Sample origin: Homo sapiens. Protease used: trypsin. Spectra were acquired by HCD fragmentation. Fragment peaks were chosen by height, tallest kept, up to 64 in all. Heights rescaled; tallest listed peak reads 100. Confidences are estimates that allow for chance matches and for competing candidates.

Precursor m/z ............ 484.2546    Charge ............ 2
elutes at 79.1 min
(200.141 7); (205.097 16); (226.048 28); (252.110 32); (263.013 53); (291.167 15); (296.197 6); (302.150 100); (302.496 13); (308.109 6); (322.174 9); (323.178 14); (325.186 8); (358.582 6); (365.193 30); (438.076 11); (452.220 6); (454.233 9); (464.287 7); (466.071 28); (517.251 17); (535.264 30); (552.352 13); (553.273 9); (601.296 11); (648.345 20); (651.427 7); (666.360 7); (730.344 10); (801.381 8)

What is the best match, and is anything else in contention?
NHLSTIPW
Estimated probability: 0.99
Alternatives: none close

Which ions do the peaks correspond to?
205.097 [y1], 252.110 [b2], 302.150 [y2], 365.193 [b3], 535.264 [b5-H2O], 553.273 [b5], 648.345 [b6-H2O], 666.360 [b6]

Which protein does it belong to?
Leucine-rich repeat transmembrane protein FLRT3 (FLRT3, Q9NZU0), residues 164 to 171.

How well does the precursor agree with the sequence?
Theoretical m/z = 484.2534, thus error = +2.4 ppm.

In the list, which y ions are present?
y1 and y2.